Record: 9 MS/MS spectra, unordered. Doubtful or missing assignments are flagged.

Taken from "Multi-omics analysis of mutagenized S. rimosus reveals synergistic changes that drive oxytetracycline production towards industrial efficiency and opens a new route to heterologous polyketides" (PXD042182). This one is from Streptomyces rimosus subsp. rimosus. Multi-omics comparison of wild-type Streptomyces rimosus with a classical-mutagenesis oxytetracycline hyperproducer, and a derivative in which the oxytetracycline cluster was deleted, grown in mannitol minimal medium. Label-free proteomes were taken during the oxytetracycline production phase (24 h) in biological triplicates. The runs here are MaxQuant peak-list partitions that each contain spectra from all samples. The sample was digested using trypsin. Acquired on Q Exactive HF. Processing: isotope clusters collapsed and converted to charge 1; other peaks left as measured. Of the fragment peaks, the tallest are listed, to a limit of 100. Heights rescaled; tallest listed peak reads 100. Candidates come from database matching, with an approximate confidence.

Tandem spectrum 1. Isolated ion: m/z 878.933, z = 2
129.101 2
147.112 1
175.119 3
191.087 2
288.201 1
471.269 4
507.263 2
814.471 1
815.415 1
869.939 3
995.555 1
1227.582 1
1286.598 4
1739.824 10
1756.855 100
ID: RAGGGWEMAAIGEPAAGR (60%)
Annotated peaks:
- 175.119: y1
- 471.269: y5
- 1286.598: b13
- 869.939: precursor-H2O²⁺
- 1756.855: precursor

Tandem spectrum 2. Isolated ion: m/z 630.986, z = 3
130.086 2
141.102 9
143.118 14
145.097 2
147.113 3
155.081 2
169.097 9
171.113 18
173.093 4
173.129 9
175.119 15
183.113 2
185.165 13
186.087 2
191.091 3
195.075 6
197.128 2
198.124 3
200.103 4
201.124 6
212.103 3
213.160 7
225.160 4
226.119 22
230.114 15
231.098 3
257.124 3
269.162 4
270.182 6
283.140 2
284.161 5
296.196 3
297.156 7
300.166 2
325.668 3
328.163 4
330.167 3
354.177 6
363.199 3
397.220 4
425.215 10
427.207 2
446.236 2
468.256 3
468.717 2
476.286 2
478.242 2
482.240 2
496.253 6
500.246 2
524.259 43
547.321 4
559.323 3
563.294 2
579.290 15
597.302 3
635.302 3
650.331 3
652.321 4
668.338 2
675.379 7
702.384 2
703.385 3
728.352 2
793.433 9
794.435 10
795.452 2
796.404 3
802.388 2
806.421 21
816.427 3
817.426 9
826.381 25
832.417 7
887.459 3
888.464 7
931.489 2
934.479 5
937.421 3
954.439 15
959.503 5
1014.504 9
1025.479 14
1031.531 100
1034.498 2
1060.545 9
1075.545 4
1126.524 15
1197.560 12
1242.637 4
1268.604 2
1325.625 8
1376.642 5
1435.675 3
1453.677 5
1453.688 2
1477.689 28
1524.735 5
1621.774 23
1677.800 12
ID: GLVPAGAGAATAQSSQPHDR (99%)
Annotated peaks:
- 175.119: y1
- 427.207: y3
- 524.259: y4
- 652.321: y5
- 826.381: y7
- 954.439: y8
- 1025.479: y9
- 1126.524: y10
- 1197.560: y11
- 1268.604: y12
- 1325.625: y13
- 1453.677: y15
- 1524.735: y16
- 1621.774: y17
- 171.113: b2
- 270.182: b3
- 937.421: y8-NH3
- 468.717: y8-H2O²⁺
- 1435.675: y15-H2O
- 802.388: y17-H2O²⁺
- 143.118: a2
- 186.087: GAG internal
- 200.103: AGA internal
- 226.119: PAG internal
- 257.124: AGAG internal
- 297.156: PAGA internal
- 354.177: PAGAG internal
- 425.215: PAGAGA internal

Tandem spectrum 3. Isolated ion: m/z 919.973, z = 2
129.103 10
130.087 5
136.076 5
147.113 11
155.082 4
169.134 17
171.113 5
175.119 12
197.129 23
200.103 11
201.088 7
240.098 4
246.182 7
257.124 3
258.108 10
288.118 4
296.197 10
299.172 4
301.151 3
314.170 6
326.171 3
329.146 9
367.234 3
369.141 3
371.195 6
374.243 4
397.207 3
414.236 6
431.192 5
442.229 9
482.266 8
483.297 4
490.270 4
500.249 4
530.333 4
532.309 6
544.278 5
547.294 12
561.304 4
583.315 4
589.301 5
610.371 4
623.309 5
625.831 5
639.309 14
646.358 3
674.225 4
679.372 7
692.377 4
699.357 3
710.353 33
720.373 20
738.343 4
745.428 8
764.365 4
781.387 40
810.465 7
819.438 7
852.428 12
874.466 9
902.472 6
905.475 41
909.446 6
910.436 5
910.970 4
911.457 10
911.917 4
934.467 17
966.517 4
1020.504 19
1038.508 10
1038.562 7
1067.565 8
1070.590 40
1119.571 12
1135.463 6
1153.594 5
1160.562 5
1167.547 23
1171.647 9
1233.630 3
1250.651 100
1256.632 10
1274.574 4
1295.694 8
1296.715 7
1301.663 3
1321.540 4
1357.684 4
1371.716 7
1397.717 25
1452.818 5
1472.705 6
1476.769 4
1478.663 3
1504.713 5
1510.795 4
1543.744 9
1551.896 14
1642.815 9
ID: GAAELFPDEVVTQAHVR (99%)
Annotated peaks:
- 175.119: y1
- 810.465: y7
- 1038.562: y9
- 1153.594: y10
- 1250.651: y11
- 625.831: y11²⁺
- 1397.717: y12
- 699.357: y12²⁺
- 1510.795: y13
- 200.103: b3
- 329.146: b4
- 442.229: b5
- 589.301: b6
- 1357.684: b13
- 1233.630: y11-NH3
- 301.151: a4
- 414.236: a5
- 561.304: a6
- 910.970: precursor-H2O²⁺
- 911.457: precursor-NH3²⁺
- 314.170: AEL internal

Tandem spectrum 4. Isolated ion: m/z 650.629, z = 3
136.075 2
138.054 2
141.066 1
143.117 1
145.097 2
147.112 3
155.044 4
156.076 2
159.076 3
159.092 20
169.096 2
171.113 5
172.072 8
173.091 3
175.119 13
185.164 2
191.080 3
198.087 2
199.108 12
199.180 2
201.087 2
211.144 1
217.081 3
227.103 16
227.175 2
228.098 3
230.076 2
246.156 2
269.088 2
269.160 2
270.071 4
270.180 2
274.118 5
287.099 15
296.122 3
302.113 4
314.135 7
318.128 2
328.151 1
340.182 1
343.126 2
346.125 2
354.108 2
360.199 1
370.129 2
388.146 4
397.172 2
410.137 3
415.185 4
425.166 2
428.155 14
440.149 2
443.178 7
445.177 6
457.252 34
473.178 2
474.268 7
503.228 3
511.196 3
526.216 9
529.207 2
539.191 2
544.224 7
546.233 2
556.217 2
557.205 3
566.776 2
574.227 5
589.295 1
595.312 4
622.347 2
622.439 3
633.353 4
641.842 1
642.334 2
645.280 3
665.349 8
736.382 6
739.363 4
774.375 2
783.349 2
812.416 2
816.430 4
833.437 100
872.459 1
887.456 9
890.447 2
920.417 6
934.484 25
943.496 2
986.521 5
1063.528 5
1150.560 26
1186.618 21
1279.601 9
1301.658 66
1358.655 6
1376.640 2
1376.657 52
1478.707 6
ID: GNDWTPESETPAAHPNAR (99%)
Annotated peaks:
- 175.119: y1
- 246.156: y2
- 360.199: y3
- 457.252: y4
- 665.349: y6
- 736.382: y7
- 833.437: y8
- 934.484: y9
- 1063.528: y10
- 1150.560: y11
- 1279.601: y12
- 1376.657: y13
- 739.363: y14²⁺
- 172.072: b2
- 287.099: b3
- 473.178: b4
- 574.227: b5
- 566.776: y11-H2O²⁺
- 1358.655: y13-H2O
- 155.044: b2-NH3
- 269.088: b3-H2O
- 270.071: b3-NH3
- 556.217: b5-H2O
- 557.205: b5-NH3
- 546.233: a5
- 169.096: PA internal
- 171.113: TP-CO internal
- 199.108: TP internal
- 217.081: ES internal
- 227.103: PE internal
- 230.076: ND internal
- 274.118: DW-CO internal
- 296.122: PES-H2O internal
- 302.113: DW internal
- 314.135: PES internal
- 318.128: SET internal
- 328.151: TPE internal
- 346.125: ESE internal
- 415.185: TPES internal
- 443.178: PESE internal
- 544.224: PESET internal
- 159.092: W immonium

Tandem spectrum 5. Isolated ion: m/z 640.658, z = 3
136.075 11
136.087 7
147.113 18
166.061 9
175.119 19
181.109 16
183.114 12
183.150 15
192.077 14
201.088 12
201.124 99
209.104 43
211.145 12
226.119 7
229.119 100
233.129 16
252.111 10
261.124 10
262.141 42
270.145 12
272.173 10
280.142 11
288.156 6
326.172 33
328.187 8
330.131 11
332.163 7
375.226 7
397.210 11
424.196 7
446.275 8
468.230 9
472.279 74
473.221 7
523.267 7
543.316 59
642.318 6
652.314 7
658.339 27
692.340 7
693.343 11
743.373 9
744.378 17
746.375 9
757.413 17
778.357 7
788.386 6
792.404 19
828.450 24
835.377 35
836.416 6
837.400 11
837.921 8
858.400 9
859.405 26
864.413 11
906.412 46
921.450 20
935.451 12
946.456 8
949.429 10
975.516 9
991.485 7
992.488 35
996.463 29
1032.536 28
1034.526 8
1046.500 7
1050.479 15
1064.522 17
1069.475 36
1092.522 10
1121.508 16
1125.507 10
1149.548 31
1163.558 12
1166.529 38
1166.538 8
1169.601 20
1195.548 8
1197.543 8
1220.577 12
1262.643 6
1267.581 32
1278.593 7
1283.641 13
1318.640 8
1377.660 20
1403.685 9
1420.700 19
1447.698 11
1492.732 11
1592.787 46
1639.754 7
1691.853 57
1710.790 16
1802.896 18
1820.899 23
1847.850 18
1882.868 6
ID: VEVTAHNHGFAVDAPLDK (99%)
Annotated peaks:
- 147.113: y1
- 262.141: y2
- 375.226: y3
- 472.279: y4
- 543.316: y5
- 658.339: y6
- 757.413: y7
- 828.450: y8
- 975.516: y9
- 1032.536: y10
- 1169.601: y11
- 1283.641: y12
- 642.318: y12²⁺
- 1420.700: y13
- 746.375: y14²⁺
- 1592.787: y15
- 1691.853: y16
- 1820.899: y17
- 229.119: b2
- 328.187: b3
- 1092.522: b10
- 1163.558: b11
- 1262.643: b12
- 1377.660: b13
- 1403.685: y13-NH3
- 788.386: y15-NH3²⁺
- 837.921: y16-NH3²⁺
- 1802.896: y17-H2O
- 201.124: a2
- 181.109: AH-CO internal
- 183.150: PL-CO internal
- 209.104: AH internal
- 211.145: PL internal
- 252.111: HN internal
- 326.172: PLD internal
- 397.210: DAPL internal
- 424.196: TAHN internal

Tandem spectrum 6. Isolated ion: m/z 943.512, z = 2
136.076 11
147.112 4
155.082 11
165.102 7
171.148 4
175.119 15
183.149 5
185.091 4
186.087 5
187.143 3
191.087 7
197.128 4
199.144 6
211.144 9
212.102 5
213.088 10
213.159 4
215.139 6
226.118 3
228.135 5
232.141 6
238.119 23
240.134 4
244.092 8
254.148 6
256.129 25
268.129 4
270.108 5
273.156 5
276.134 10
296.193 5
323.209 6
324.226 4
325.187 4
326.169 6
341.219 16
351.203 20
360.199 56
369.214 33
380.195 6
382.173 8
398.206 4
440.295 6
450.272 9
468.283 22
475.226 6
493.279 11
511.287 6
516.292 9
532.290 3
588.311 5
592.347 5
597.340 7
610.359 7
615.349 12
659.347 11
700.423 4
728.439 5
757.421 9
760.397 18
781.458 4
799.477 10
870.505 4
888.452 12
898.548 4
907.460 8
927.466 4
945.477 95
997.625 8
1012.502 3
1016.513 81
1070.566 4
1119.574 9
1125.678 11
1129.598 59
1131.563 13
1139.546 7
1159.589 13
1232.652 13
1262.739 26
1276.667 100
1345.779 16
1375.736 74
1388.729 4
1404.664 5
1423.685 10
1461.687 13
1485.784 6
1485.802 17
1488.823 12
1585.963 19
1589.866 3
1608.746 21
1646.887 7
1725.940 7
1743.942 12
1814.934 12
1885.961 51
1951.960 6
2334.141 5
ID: AAPGTIVFLAGQTALDGAGR (99%)
Annotated peaks:
- 175.119: y1
- 232.141: y2
- 360.199: y4
- 475.226: y5
- 588.311: y6
- 659.347: y7
- 760.397: y8
- 888.452: y9
- 945.477: y10
- 1016.513: y11
- 1129.598: y12
- 1276.667: y13
- 1375.736: y14
- 1488.823: y15
- 1589.866: y16
- 1646.887: y17
- 1743.942: y18
- 240.134: b3
- 398.206: b5
- 511.287: b6
- 610.359: b7
- 757.421: b8
- 870.505: b9
- 927.466: y10-H2O
- 1725.940: y18-H2O
- 380.195: b5-H2O
- 493.279: b6-H2O
- 592.347: b7-H2O
- 155.082: PG internal
- 186.087: GQ internal
- 187.143: TI-CO internal
- 197.128: TI-H2O internal
- 213.159: IV internal
- 215.139: TI internal
- 226.118: APG internal
- 238.119: PGT-H2O internal
- 244.092: DGA internal
- 256.129: PGT internal
- 369.214: PGTI internal
- 468.283: PGTIV internal
- 615.349: PGTIVF internal

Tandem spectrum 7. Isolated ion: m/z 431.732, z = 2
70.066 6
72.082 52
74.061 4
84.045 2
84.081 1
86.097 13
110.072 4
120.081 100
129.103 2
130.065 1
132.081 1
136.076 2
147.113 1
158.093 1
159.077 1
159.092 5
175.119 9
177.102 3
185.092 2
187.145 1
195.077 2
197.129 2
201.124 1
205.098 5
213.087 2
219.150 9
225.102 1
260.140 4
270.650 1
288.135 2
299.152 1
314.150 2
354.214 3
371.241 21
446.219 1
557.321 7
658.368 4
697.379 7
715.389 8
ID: FGTWPVR (99%)
Annotated peaks:
- 175.119: y1
- 371.241: y3
- 557.321: y4
- 658.368: y5
- 715.389: y6
- 205.098: b2
- 158.093: y1-NH3
- 354.214: y3-NH3
- 270.650: y4-NH3²⁺
- 697.379: y6-H2O
- 288.135: b3-H2O
- 177.102: a2
- 159.077: GT internal
- 197.129: PV internal
- 70.066: P immonium
- 72.082: V immonium
- 74.061: T immonium
- 120.081: F immonium
- 159.092: W immonium

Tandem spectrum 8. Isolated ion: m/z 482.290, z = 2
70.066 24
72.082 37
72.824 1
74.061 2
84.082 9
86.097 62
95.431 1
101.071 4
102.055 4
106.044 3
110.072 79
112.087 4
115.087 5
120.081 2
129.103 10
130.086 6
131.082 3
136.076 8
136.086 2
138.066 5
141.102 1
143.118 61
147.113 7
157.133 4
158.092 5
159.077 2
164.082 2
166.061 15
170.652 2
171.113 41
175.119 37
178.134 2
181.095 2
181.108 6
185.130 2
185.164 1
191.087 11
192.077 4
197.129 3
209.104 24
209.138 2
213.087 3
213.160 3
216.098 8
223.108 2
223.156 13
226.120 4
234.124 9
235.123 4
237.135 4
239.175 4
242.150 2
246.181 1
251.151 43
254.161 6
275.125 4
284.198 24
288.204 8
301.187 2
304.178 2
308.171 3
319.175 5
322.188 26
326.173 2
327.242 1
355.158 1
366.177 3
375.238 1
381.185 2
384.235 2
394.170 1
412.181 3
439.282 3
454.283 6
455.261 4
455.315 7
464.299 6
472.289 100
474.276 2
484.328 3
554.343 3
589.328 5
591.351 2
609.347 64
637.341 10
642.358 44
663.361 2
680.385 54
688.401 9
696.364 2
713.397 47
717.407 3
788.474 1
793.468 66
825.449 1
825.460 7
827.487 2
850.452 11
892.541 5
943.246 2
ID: AVLAHPSLR (99%)
Annotated peaks:
- 175.119: y1
- 288.204: y2
- 375.238: y3
- 472.289: y4
- 609.347: y5
- 680.385: y6
- 793.468: y7
- 892.541: y8
- 171.113: b2
- 284.198: b3
- 158.092: y1-NH3
- 454.283: y4-H2O
- 455.261: y4-NH3
- 663.361: y6-NH3
- 143.118: a2
- 157.133: LA-CO internal
- 181.108: AH-CO internal
- 185.130: LA internal
- 185.164: VL-CO internal
- 209.104: AH internal
- 213.160: VL internal
- 322.188: LAH internal
- 70.066: P immonium
- 72.082: V immonium
- 86.097: L/I immonium
- 110.072: H immonium
- 112.087: R-NH3 immonium

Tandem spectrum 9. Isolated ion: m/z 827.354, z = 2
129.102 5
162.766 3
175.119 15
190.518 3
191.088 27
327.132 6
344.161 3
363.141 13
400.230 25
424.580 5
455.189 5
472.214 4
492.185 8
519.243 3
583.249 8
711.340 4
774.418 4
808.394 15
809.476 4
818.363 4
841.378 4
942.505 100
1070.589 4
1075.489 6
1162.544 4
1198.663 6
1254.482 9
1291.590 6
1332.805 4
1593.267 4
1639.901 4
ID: (pyro)-QGGHESGGNFANDPQR (90%)
Annotated peaks:
- 175.119: y1
- 400.230: y3
- 1075.489: y10
- 1162.544: y11
- 1291.590: y12
- 363.141: b4
- 492.185: b5
- 1254.482: b13
- 472.214: y8-H2O²⁺
- 818.363: precursor-H2O²⁺
- 327.132: NDP internal
- 455.189: NDPQ internal